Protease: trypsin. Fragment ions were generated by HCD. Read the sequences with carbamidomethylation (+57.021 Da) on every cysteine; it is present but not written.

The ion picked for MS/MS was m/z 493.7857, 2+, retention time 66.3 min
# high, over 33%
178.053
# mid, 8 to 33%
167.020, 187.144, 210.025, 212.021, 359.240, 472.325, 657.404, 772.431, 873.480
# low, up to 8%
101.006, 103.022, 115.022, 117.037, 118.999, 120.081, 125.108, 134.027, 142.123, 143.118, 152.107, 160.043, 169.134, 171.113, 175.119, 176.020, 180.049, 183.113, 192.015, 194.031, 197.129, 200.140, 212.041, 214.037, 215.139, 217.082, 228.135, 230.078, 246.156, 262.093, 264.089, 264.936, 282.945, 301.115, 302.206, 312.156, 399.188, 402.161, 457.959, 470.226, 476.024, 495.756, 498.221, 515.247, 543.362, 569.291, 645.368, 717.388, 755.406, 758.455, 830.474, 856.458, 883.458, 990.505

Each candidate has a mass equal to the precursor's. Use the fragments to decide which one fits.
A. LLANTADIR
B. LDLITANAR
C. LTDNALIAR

C fits best.

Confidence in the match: very high, 99%
Marked peaks: y7+ 772.431 | y8+ 873.480 | y6+ 657.404 | a2+ 187.144 | y4+ 472.325 | y3+ 359.240 | b2+ 215.139 | y1+ 175.119 | y5+ 543.362 | y2+ 246.156 | y7-NH3+ 755.406 | b2-H2O+ 197.129 | internal DNA 301.115 | b5-NH3+ 498.221 | y8-NH3+ 856.458 | b5+ 515.247 | internal TDNA 402.161 | b3-H2O+ 312.156